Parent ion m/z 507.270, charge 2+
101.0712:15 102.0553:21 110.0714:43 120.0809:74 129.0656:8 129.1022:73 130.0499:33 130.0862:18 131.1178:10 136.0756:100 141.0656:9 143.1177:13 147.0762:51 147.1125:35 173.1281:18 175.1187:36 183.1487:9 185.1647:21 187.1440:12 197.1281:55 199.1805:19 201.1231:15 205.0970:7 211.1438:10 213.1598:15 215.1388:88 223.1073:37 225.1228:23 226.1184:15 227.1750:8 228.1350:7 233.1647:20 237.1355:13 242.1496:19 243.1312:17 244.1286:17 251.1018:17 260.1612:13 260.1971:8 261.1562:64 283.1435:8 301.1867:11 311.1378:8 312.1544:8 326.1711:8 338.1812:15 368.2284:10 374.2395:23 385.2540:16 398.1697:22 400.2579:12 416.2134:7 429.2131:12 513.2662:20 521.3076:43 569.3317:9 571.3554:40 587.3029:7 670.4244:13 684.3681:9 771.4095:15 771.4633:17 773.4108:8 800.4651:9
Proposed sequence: ELSYFLNK
Confidence: high
Other candidates: nothing close
Chemical formula: C48H72N10O14
Calculated monoisotopic mass: 1012.5229 Da
Backbone bonds with an ion: 6 of 7
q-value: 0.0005
What each peak is: 136.0756 (Y immonium), 215.1388 (a2), 120.0809 (F immonium), 129.1022 (y1-H2O), 261.1562 (y2), 521.3076 (y4), 147.1125 (y1), 374.2395 (y3), 225.1228 (b2-H2O), 398.1697 (int. SYF), 102.0553 (a1), 130.0862 (y1-NH3), 244.1286 (y2-NH3), 243.1312 (b2), 771.4095 (y6), 684.3681 (y5), 312.1544 (b3-H2O)

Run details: The sample was prepared from Drosophila melanogaster. Digest: trypsin. Acquisition details: instrument Q Exactive, fragmentation HCD.